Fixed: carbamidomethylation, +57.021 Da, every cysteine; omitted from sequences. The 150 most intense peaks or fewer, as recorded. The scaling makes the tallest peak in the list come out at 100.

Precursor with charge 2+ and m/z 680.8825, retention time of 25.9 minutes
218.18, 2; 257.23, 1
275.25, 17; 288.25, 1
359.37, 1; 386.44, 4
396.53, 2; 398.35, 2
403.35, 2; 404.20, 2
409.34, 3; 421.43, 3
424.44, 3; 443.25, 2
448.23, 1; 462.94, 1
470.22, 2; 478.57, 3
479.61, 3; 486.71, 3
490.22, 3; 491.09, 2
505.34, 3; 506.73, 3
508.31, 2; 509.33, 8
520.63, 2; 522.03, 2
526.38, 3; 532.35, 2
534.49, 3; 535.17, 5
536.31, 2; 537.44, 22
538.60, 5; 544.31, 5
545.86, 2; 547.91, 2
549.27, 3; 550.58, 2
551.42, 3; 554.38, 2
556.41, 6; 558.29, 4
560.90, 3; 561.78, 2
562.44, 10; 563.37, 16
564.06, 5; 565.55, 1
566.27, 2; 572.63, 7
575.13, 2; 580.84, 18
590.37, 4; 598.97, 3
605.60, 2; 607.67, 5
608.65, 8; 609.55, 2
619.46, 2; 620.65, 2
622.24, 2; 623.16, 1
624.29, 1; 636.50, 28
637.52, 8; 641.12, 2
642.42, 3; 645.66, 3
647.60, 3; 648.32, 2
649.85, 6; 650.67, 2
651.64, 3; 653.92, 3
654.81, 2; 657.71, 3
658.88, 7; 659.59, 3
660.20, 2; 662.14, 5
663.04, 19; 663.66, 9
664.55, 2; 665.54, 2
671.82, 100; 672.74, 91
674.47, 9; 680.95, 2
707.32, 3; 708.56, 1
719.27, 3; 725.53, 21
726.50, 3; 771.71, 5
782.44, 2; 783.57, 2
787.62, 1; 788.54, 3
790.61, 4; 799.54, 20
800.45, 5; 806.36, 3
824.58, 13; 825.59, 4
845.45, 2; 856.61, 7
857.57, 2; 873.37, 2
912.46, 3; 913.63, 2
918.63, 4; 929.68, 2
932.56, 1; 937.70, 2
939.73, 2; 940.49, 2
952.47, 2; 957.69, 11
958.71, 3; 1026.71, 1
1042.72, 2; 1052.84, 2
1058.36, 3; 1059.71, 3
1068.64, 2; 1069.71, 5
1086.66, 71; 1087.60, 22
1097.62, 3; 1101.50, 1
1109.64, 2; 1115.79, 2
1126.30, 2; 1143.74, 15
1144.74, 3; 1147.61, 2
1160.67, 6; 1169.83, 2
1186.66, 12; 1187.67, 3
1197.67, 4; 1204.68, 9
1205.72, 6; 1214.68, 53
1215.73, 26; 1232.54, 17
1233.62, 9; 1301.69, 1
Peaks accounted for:
275.25 → y3
404.20 → y4
505.34 → y5
562.44 → y6
725.53 → y7
824.58 → y8
1204.68 → y12
424.44 → b4
537.44 → b5
636.50 → b6
799.54 → b7
856.61 → b8
957.69 → b9
1086.66 → b10
1143.74 → b11
1214.68 → b12
544.31 → y6-H2O
707.32 → y7-H2O
619.46 → b6-NH3
1068.64 → b10-H2O
1069.71 → b10-NH3
1197.67 → b12-NH3
509.33 → a5
1186.66 → y12-H2O or a12
671.82 → precursor-H2O 2+
538.60 → b5 iso1
637.52 → b6 iso1
726.50 → y7 iso1
800.45 → b7 iso1
825.59 → y8 iso1
857.57 → b8 iso1
958.71 → b9 iso1
1087.60 → b10 iso1
1144.74 → b11 iso1
1205.72 → y12 iso1
1215.73 → b12 iso1
Call: RGPLIVYGTEGAK - secure
Precursor error: -0.4 ppm
Matched intensity: 53%
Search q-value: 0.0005

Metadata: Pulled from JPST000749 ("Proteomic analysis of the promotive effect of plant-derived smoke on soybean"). Recorded for this sample: organism: Glycine max (soybean). The digesting enzyme was trypsin. What were the spectra measured on? LTQ Orbitrap. MS2 resolution: low (0.5 m/z tolerance).